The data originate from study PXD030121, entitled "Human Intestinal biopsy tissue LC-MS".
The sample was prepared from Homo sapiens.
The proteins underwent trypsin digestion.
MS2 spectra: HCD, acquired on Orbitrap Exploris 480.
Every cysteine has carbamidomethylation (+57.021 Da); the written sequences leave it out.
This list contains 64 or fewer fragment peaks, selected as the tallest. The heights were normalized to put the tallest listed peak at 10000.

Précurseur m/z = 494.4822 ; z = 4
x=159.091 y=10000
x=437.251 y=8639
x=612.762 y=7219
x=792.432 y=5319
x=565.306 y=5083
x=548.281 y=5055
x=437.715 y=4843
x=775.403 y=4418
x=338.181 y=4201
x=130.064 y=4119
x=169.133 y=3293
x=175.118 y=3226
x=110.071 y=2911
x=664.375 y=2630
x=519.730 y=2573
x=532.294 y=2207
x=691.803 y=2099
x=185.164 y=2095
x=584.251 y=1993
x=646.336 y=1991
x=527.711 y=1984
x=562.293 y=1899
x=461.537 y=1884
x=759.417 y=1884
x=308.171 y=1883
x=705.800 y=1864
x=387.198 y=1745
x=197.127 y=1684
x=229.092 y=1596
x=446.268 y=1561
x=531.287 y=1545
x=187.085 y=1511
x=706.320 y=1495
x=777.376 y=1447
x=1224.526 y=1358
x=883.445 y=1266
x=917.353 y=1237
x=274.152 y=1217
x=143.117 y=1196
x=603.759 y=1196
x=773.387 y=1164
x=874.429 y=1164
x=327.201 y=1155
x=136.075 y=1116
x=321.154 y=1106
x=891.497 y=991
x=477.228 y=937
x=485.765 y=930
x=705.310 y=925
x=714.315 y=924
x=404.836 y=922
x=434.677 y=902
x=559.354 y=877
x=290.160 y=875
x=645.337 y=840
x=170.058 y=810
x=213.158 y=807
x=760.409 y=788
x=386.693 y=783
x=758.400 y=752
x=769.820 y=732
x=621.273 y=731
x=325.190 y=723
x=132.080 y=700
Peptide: GLHSENREDEGWQVYR
Match confidence: 99%
Other candidates: none found
Modified residues: none
Chemical formula: C84H123N27O29
Mass error: +0.9 ppm
Share of listed intensity explained: 45%
Bond coverage: 8 of 15
Source protein: Mitotic interactor and substrate of PLK1 (MISP, Q8IVT2)
Protein positions: 81-96
Species: Homo sapiens
Residues the ladder does not order: G1-H3, S4-D9
Peak identities: Imm-W (159.091), y3 (437.251), b11++ (612.762), y4 (565.306), y4-NH3 (548.281), y2 (338.181), y1 (175.118), Imm-H (110.071), b9++ (519.730), b10++ (584.251), b3 (308.171), b12++ (705.800), b11 (1224.526), a2 (143.117), b11-H2O++ (603.759), Imm-Y (136.075), y2-NH3 (321.154), b3-H2O (290.160)